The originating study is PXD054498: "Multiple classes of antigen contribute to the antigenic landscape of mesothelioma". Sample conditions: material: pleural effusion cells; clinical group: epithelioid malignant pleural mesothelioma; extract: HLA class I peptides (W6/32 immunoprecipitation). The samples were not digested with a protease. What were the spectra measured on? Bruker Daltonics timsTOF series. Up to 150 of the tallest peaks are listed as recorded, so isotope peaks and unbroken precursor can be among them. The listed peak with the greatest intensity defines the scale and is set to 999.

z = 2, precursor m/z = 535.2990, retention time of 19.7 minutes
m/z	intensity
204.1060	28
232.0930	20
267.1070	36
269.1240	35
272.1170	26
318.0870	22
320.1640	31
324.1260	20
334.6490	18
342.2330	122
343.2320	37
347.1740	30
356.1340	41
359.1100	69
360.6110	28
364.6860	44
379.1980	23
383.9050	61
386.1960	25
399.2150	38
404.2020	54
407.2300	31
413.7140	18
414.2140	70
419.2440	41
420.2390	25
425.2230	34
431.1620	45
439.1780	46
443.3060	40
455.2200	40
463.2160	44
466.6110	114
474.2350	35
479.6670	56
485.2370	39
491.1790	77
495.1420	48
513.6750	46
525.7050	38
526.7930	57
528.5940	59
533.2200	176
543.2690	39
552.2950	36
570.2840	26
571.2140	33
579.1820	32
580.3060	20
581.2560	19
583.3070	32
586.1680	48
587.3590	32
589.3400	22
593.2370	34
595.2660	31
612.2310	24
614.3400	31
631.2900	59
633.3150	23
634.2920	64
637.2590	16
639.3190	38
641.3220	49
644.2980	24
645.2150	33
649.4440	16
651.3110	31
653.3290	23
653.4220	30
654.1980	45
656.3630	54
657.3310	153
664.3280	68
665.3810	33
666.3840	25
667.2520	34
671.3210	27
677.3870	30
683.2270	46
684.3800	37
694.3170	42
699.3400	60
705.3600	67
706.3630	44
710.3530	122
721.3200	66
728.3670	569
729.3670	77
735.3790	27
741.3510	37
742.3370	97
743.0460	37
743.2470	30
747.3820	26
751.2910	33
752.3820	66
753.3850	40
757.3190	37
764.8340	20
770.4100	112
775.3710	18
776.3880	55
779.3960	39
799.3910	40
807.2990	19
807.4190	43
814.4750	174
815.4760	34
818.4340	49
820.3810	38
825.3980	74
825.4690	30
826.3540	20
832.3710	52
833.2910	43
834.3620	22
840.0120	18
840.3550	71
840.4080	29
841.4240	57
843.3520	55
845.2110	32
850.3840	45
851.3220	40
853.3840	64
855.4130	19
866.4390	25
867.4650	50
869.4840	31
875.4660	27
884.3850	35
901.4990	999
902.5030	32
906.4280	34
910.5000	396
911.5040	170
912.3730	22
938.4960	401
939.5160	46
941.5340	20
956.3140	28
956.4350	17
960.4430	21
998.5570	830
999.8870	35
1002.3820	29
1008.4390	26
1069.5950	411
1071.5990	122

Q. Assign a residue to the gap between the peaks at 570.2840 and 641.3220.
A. The spacing comes out at 71.0380. That corresponds to alanine (A), residue mass 71.0371.

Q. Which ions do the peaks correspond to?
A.
ion	m/z
int PSS	272.12
y_3	342.23
y_3 13C	343.23
b_8++	364.69
y_8-NH3++	399.22
b_9-H2O++	404.20
precursor-NH3++	526.79
b_6-H2O	552.30
b_6	570.28
b_7	641.32
b_8-H2O	710.35
b_8	728.37
b_8 13C	729.37
b_9-H2O	807.42
y_8	814.48
y_8 13C	815.48
b_9	825.40
y_9	901.50
y_9 13C	902.50
a_10	910.50
a_10 13C	911.50
b_10	938.50
y_10	998.56
precursor	1069.60

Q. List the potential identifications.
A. APSSARASPLL (confidence 0.99)

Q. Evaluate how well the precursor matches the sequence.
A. The theoretical value, m/z 535.3037, yields a relative error of -8.7 ppm.

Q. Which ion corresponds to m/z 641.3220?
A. m/z 641.3220: b_7, the first 7 residues (APSSARA), charge 1+.

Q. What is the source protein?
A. Dedicator of cytokinesis protein 4 (DOCK4, Q8N1I0), residues 1693 to 1703.